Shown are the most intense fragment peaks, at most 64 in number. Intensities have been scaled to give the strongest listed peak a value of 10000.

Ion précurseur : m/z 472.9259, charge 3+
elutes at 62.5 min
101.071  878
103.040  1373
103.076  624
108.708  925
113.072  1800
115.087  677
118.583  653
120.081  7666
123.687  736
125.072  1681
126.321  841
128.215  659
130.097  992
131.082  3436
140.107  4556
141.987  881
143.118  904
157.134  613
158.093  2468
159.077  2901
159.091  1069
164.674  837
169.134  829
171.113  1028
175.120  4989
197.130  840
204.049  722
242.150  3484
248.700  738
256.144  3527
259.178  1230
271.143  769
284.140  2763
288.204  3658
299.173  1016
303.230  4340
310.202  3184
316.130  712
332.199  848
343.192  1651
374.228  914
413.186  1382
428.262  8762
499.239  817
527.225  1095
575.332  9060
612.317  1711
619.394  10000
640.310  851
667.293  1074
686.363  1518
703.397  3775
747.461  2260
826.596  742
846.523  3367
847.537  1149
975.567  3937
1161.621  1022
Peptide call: GTPWEGGLFK(prop)LR, 90%
Precursor error: -0.2 ppm | Backbone bonds with an ion: 6 of 11 | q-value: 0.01 | Taxon: Homo sapiens | Order taken from the database: G1-T2, P3-W4, G6-L8, F9-K10
Fragment annotation: y1 +R 175.12, y2 +L 288.20, y4 +FK(prop) 619.39, y4++ 310.20, y7 +GGL 846.52, y8 +E 975.57, b2 +GT 159.08, y1-NH3 158.09, b7-H2O 667.29, a2 131.08, internal PWE 413.19, internal PWEGG 527.23, internal PWEGGL 640.31, imm(F) 120.08, imm(W) 159.09

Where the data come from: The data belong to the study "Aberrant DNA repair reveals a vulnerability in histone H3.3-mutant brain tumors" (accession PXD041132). Species: Homo sapiens. The sample: strain: U2OS; material: cells (histone gel bands from total extract). The peptides come from proteins digested with trypsin. Instrument: Q Exactive HF, HCD.